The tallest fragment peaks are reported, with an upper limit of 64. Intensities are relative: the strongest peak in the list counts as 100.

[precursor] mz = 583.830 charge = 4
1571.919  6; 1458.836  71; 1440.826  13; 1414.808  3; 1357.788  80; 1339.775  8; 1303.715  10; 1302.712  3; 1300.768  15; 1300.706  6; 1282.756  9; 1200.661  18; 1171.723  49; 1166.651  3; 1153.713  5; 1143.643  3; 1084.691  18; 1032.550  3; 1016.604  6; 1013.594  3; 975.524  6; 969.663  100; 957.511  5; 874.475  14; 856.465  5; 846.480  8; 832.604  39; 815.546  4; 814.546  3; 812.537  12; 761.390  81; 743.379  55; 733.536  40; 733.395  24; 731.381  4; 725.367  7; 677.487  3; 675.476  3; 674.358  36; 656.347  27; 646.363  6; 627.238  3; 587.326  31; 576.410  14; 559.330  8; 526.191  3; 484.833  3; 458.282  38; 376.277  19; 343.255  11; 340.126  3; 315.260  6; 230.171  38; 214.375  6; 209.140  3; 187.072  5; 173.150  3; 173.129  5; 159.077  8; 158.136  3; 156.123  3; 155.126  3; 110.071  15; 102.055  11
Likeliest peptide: [TMT6plex]-IDESSLTGESDHVK[TMT6plex]K[TMT6plex]
Confidence: confident, 99%
Mods: a TMT 6/10/11-plex tag on the N-terminus, a TMT 6/10/11-plex tag on K14 and a TMT 6/10/11-plex tag on K15; Calculated mass: 2331.2890 Da; Share of listed intensity explained: 87%; Backbone bonds with an ion: 14 of 14; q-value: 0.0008; Neutral mass: 2331.291 Da
Fragment matches: 102.055 = imm E | 110.071 = imm H | 159.077 = internal TG | 187.072 = internal GE | 230.171 = intact tag | 315.260 = a1 | 340.126 = internal SDH | 343.255 = b1 | 376.277 = y1 | 458.282 = b2 | 559.330 = a3 | 587.326 = b3 | 646.363 = a4 | 656.347 = b4-H2O | 674.358 = b4 | 733.395 = a5 | 733.536 = y2 | 743.379 = b5-H2O | 761.390 = b5 | 832.604 = y3 | 846.480 = a6 | 856.465 = b6-H2O | 874.475 = b6 | 957.511 = b7-H2O | 969.663 = y4 | 975.524 = b7 | 1032.550 = b8 | 1084.691 = y5 | 1153.713 = y6-H2O | 1166.651 = prec++ | 1171.723 = y6 | 1282.756 = y7-H2O | 1300.768 = y7 | 1339.775 = y8-H2O | 1357.788 = y8 | 1440.826 = y9-H2O | 1458.836 = y9 | 1571.919 = y10

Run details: Species sampled: Homo sapiens. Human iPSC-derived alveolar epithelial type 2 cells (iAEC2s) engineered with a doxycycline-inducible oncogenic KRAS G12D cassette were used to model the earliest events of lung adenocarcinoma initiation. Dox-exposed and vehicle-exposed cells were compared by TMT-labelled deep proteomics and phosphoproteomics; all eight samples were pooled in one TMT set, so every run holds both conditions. Sample conditions: strain: iPSC line with NKX2-1 GFP and SFTPC tdTomato reporters; material: iPSC-derived alveolar epithelial type 2 cells; genotype: doxycycline-inducible KRAS G12D in AAVS1; extract: whole proteome; tmt mix: doxycycline vs vehicle. Digest: trypsin. Run on Q Exactive HF-X. The software merged each recognised isotope cluster into one peak at charge 1.